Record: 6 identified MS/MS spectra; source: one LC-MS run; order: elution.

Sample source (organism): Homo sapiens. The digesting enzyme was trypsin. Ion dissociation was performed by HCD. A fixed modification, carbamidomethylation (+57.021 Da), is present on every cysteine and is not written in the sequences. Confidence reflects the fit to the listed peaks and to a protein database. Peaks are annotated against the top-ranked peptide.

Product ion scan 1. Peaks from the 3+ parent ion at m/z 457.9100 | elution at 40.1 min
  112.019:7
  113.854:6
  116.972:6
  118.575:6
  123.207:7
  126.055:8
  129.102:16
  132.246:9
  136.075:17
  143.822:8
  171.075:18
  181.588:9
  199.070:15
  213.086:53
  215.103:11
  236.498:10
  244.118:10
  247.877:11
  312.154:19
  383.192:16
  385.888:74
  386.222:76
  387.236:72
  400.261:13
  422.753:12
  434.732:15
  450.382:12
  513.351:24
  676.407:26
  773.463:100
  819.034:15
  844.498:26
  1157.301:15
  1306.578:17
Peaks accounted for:
| m/z | ion |
|---|---|
| 400.261 | y3+ +RPK |
| 513.351 | y4+ +L |
| 676.407 | y5+ +Y |
| 773.463 | y6+ +P |
| 387.236 | y6++ |
| 844.498 | y7+ +A |
| 422.753 | y7++ |
| 385.888 | y10+++ +PDV |
| 129.102 | y1-H2O+ |
| 199.070 | b2-H2O+ |
| 213.086 | int(PD) |
| 215.103 | int(DV) |
| 312.154 | int(PDV) |
| 383.192 | int(PDVA) |
| 136.075 | imm(Y) |
| 386.222 | y10+++ M+1 |
Peptide: Q(+0.98)SPDVAPYLRPK [0.85]; another sequence or form [0.15]
Mods: deamidation on Q1
Protein match: Rho GTPase-activating protein SYDE1 (SYDE1, Q6ZW31)
Protein's organism: Homo sapiens
Precursor neutral mass: 1370.708 Da

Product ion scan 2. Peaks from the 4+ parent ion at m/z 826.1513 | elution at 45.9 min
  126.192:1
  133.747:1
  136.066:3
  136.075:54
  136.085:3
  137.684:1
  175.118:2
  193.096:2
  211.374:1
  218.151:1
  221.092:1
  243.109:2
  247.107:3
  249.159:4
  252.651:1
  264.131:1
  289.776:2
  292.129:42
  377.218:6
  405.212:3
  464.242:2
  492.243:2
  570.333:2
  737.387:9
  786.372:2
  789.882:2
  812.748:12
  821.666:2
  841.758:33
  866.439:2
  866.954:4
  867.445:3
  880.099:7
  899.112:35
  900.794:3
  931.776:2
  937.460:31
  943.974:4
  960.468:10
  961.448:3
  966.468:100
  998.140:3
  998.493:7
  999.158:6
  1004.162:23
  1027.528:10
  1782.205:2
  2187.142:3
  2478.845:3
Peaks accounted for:
| m/z | ion |
|---|---|
| 175.118 | y1+ +R |
| 570.333 | y6+ |
| 866.439 | y16++ |
| 1027.528 | y20++ |
| 737.387 | y21+++ +R |
| 812.748 | y23+++ +PE |
| 841.758 | y24+++ +S |
| 880.099 | y25+++ +D |
| 899.112 | y26+++ +G |
| 937.460 | y27+++ +D |
| 966.468 | y28+++ +S |
| 1004.162 | y29+++ +L |
| 292.129 | b3+ +AGY |
| 405.212 | b4+ +L |
| 492.243 | b5+ +S |
| 264.131 | a3+ |
| 377.218 | a4+ |
| 193.096 | int(GY-CO) |
| 221.092 | int(GY) |
| 136.075 | imm(Y) |
Peptide: AGYLSDGDSPERPAGPPSPTSFRPYEVGPAAR [0.90]
Mods: none
Protein match: Rho GTPase-activating protein SYDE1 (SYDE1, Q6ZW31)
Protein's organism: Homo sapiens
Precursor neutral mass: 3300.576 Da

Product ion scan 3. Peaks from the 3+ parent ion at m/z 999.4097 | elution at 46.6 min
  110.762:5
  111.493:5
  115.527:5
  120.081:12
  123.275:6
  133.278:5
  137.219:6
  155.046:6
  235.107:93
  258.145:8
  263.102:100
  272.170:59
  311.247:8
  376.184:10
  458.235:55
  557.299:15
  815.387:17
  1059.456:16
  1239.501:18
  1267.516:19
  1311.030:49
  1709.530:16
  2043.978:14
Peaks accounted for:
| m/z | ion |
|---|---|
| 272.170 | y2+ +PR |
| 458.235 | y4+ +GE |
| 557.299 | y5+ +V |
| 815.387 | y7+ +EE |
| 1059.456 | y9+ +ED |
| 1267.516 | y23++ |
| 1311.030 | y24++ +S |
| 263.102 | b2+ +DF |
| 376.184 | b3+ +L |
| 235.107 | a2+ |
| 258.145 | int(LSG) |
| 120.081 | imm(F) |
Peptide: DFLSGPDYDHVTGSDSEDEDEEVGEPR [0.90]
Mods: none
Protein match: Rho GTPase-activating protein SYDE1 (SYDE1, Q6ZW31)
Protein's organism: Homo sapiens
Precursor neutral mass: 2995.207 Da

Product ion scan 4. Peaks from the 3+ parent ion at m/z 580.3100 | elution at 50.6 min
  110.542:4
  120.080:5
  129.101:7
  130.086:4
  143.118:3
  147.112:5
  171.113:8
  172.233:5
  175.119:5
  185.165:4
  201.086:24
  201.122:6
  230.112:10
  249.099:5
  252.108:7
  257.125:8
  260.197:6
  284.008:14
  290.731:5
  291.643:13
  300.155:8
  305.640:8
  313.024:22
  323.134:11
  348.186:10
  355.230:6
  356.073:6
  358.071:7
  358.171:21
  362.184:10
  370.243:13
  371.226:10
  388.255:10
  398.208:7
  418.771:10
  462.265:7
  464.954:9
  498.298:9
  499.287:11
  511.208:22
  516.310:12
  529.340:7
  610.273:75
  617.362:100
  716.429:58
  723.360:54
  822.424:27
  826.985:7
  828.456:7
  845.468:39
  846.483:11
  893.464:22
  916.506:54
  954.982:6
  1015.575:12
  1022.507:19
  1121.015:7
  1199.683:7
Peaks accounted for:
| m/z | ion |
|---|---|
| 147.112 | y1+ +K |
| 260.197 | y2+ +L |
| 388.255 | y3+ +Q |
| 516.310 | y4+ +Q |
| 617.362 | y5+ +T |
| 716.429 | y6+ +V |
| 845.468 | y7+ +E |
| 916.506 | y8+ +A |
| 1015.575 | y9+ +V |
| 511.208 | b4+ |
| 610.273 | b5+ +V |
| 305.640 | b5++ |
| 723.360 | b6+ +L |
| 362.184 | b6++ |
| 822.424 | b7+ +V |
| 893.464 | b8+ +A |
| 1022.507 | b9+ +E |
| 129.101 | y1-H2O+ |
| 130.086 | y1-NH3+ |
| 370.243 | y3-H2O+ |
| 371.226 | y3-NH3+ |
| 498.298 | y4-H2O+ |
| 499.287 | y4-NH3+ |
| 143.118 | int(VA-CO) |
| 171.113 | int(VA) |
| 201.086 | int(AE) |
| 201.122 | int(VT) |
| 230.112 | int(TQ) |
| 252.108 | int(HN) |
| 257.125 | int(QQ) |
| 300.155 | int(VAE) |
| 358.171 | int(TQQ) |
Peptide: MQHNVLVAEVTQQLK with an M+1 precursor [0.90]
Mods: none
Protein match: Cullin-3 (CUL3, Q13618)
Protein's organism: Homo sapiens
Precursor neutral mass: 1737.908 Da (M+1 peak)

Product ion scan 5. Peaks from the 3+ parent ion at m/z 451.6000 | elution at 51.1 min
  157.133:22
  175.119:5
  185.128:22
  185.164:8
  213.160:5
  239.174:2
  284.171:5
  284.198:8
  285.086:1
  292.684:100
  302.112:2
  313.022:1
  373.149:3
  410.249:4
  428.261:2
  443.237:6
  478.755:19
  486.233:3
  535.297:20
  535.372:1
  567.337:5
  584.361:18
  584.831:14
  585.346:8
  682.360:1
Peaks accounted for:
| m/z | ion |
|---|---|
| 175.119 | y1+ +R |
| 584.361 | y5+ |
| 292.684 | y5++ |
| 443.237 | y7++ +WD |
| 478.755 | y8++ +A |
| 535.297 | y9++ +L |
| 584.831 | y10++ +V |
| 185.128 | b2+ +AL |
| 284.198 | b3+ +V |
| 567.337 | y5-NH3+ |
| 284.171 | y5-NH3++ |
| 682.360 | y6-NH3+ |
| 157.133 | a2+ |
| 185.164 | int(LV-CO) |
| 213.160 | int(LV) |
| 302.112 | int(WD) |
| 373.149 | int(AWD) |
| 410.249 | int(PGVR) |
| 486.233 | int(LAWD) |
Peptide: ALVLAWDPGVRR [0.90]
Mods: none
Protein match: Rho GTPase-activating protein SYDE1 (SYDE1, Q6ZW31)
Protein's organism: Homo sapiens
Precursor neutral mass: 1351.778 Da

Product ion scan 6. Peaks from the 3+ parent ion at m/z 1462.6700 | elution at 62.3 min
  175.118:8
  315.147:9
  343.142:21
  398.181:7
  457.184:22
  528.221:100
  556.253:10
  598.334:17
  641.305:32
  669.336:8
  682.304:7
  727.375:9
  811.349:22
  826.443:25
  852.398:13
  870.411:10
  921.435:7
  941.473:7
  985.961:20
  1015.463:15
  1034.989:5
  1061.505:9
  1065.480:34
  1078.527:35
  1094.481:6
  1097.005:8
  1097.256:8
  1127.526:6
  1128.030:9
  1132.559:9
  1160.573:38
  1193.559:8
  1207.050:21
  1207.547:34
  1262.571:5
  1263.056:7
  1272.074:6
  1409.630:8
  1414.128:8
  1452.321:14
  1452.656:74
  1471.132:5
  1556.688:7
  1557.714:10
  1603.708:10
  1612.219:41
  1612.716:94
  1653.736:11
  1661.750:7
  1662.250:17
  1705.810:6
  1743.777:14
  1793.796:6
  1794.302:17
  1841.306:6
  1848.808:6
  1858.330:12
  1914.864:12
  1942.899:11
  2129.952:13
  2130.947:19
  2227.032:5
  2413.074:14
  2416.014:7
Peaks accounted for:
| m/z | ion |
|---|---|
| 175.118 | y1+ +R |
| 598.334 | y4+ +YFL |
| 727.375 | y5+ +E |
| 826.443 | y6+ +V |
| 941.473 | y7+ +D |
| 1078.527 | y8+ +H |
| 1193.559 | y9+ +D |
| 1409.630 | y11+ +SE |
| 1556.688 | y12+ +F |
| 2129.952 | y17+ |
| 1065.480 | y17++ |
| 2413.074 | y19+ +PW |
| 1207.050 | y19++ |
| 1471.132 | y23++ |
| 1612.716 | y25++ +PW |
| 1662.250 | y26++ +V |
| 1743.777 | y27++ +Y |
| 1794.302 | y28++ +T |
| 1858.330 | y29++ +Q |
| 1914.864 | y30++ +I |
| 1061.505 | y8-NH3+ |
| 1262.571 | y20-H2O++ |
| 1263.056 | y20-NH3++ |
| 1603.708 | y25-H2O++ |
| 1653.736 | y26-NH3++ |
| 1207.547 | y19++ M+1 |
| 2130.947 | y17+ M+1 |
Peptide: MAGLNAIQTYVPWN(+0.98)FHEPWPGQYQFSEDHDVEYFLR [0.85]; MAGLNAIQTYVPWNFHEPWPGQYQ(+0.98)FSEDHDVEYFLR [0.15]
Mods: deamidation on N14
Protein match: Beta-galactosidase (GLB1, P16278)
Protein's organism: Homo sapiens
Precursor neutral mass: 4384.988 Da